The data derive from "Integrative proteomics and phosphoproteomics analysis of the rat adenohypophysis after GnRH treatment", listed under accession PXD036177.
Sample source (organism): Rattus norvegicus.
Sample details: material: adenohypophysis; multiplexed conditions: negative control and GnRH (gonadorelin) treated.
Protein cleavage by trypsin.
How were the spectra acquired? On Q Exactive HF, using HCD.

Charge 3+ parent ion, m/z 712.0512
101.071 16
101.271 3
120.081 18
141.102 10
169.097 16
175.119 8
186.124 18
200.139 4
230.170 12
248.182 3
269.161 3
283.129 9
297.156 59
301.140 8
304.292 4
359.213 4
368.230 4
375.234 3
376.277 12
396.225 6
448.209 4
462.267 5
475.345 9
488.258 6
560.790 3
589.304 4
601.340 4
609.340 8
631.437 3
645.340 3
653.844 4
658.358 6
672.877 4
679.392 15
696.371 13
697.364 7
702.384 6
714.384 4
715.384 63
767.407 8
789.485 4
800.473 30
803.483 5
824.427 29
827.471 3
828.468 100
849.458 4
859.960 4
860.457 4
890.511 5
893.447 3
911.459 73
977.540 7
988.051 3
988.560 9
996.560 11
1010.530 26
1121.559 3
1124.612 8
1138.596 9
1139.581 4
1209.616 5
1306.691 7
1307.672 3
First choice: (+229.16)-EELGGIPAQVSGASFSSLR (0.99)
Formula: C90[13C]4H153N24[15N]O31; Intensity explained: 77%; Cleavages seen: 17 of 18; Protein: Tapasin-related protein (Tapbpl, A6ILT2); Taxon: Rattus norvegicus; Order not shown by the fragments: S17-L18
Peak identities:
101.071 16 Q immonium
101.271 3 ?
120.081 18 F immonium
141.102 10 int(PA-CO)
169.097 16 int(PA)
175.119 8 y(1)+
186.124 18 ?
200.139 4 ?
230.170 12 whole tag
248.182 3 ?
269.161 3 ?
283.129 9 ?
297.156 59 int(PAQ)
301.140 8 ?
304.292 4 ?
359.213 4 b(1)+
368.230 4 ?
375.234 3 y(3)+
376.277 12 ?
396.225 6 int(PAQV)
448.209 4 ?
462.267 5 y(4)+
475.345 9 ?
488.258 6 b(2)+
560.790 3 y(11)-H2O++
589.304 4 ?
601.340 4 b(3)+
609.340 8 y(5)+
631.437 3 ?
645.340 3 ?
653.844 4 y(13)++
658.358 6 b(4)+
672.877 4 ?
679.392 15 ?
696.371 13 y(6)+
697.364 7 b(5)-H2O+
702.384 6 ?
714.384 4 ?
715.384 63 b(5)+
767.407 8 y(7)+
789.485 4 ?
800.473 30 a(6)+
803.483 5 ?
824.427 29 y(8)+
827.471 3 ?
828.468 100 b(6)+
849.458 4 ?
859.960 4 ?
860.457 4 ?
890.511 5 ?
893.447 3 y(9)-H2O+
911.459 73 y(9)+
977.540 7 ?
988.051 3 ?
988.560 9 ?
996.560 11 b(8)+
1010.530 26 y(10)+
1121.559 3 y(11)-NH3+
1124.612 8 b(9)+
1138.596 9 y(11)+
1139.581 4 ?
1209.616 5 y(12)+
1306.691 7 y(13)+
1307.672 3 ?